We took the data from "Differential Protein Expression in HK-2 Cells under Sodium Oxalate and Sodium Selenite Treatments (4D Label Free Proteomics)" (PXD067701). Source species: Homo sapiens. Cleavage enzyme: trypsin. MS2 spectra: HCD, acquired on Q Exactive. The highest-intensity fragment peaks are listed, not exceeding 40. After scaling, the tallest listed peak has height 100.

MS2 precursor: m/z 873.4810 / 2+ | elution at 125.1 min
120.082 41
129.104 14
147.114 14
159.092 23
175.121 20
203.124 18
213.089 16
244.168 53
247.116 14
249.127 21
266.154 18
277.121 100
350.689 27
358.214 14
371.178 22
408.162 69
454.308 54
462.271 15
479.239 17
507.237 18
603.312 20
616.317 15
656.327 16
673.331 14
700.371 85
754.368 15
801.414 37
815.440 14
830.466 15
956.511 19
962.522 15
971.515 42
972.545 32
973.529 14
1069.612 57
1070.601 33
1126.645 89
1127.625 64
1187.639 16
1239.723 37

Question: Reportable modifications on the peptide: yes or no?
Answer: None.

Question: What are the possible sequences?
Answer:
#1 FEMVLGPAAYNVPLPK (prob. 99%)

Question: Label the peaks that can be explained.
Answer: 120.082 is imm F, 129.104 is y1-H2O, 147.114 is y1, 244.168 is y2, 249.127 is a2, 277.121 is b2, 408.162 is b3, 454.308 is y4, 479.239 is a4, 507.237 is b4, 616.317 is int. PAAYNV, 1069.612 is y10, 1126.645 is y11, 1239.723 is y12

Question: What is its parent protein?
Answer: MICOS complex subunit MIC60 (IMMT, Q16891), residues 86 to 101.